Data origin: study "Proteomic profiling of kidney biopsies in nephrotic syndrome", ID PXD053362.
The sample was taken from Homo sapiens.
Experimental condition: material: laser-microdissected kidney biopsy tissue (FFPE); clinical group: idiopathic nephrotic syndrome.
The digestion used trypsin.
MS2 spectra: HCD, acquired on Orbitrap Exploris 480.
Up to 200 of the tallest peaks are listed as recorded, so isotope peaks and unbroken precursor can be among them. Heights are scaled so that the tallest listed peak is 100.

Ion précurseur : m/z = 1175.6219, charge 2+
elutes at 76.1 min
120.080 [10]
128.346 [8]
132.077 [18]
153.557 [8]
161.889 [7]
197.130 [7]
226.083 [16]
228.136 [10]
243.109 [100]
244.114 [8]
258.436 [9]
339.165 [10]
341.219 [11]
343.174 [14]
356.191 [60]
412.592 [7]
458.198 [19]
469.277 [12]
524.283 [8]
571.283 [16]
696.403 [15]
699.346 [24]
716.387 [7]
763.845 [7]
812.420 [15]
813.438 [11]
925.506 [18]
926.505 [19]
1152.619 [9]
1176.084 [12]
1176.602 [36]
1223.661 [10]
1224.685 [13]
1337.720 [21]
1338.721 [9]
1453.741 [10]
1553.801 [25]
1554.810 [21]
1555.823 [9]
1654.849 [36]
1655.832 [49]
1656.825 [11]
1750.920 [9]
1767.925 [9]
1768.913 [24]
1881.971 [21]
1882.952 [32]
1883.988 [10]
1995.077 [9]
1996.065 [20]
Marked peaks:
226.08	b2-NH3
228.14	internal LN
243.11	b2
244.11	b2 13C
339.17	b3-NH3
341.22	internal ILN
343.17	y3
356.19	b3
458.20	y4
469.28	b4
571.28	y5
696.40	b6
699.35	y6
812.42	y7
925.51	y8
926.51	y8 13C
1152.62	y10
1223.66	y11
1337.72	y12
1338.72	y12 13C
1553.80	y14
1554.81	y14 13C
1555.82	y14 13C2
1654.85	y15
1750.92	y16-NH3
1767.93	y16
1881.97	y17
1995.08	y18
1996.07	y18 13C
Interpretation: NQILNLTTDNANILLQIDN(-nh3)AR
How sure: likely, 70%